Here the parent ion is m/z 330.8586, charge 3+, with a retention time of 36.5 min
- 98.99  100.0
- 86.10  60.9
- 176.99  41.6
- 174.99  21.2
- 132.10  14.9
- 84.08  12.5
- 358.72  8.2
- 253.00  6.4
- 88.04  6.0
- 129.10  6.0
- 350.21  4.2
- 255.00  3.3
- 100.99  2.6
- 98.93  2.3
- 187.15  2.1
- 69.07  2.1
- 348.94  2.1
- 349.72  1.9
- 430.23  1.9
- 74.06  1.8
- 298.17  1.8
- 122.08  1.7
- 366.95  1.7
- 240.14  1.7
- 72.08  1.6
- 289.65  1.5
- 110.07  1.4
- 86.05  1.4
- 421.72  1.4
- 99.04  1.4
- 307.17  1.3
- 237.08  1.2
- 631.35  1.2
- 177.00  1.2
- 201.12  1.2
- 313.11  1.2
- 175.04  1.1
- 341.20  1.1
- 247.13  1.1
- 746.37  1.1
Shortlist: {"KEKGSTLDL": "90%"}
Modified residues: none; Theoretical neutral mass: 989.5393 Da; Mass error: +14.8 ppm; Share of listed intensity explained: 32%; Bonds covered: 3 of 8; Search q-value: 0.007; Order not shown by the fragments: K1-T6
Peak labels:
132.10  y1
247.13  y2
631.35  b6
430.23  b8 2+
240.14  b2-H2O
307.17  b6-H2O 2+
421.72  b8-NH3 2+
74.06  Imm-T
84.08  Imm-K-NH3
86.10  Imm-L/I
88.04  Imm-D

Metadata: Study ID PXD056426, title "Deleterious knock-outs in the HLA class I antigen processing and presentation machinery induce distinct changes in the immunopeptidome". Derived from Homo sapiens. Sample conditions: strain: HAP1; material: cultured cells; extract: HLA class I immunopeptides (W6/32 immunoprecipitation). Protease treatment was omitted before the peptides were measured. The peptide ions were fragmented by HCD; the mass spectrometer was Q Exactive HF.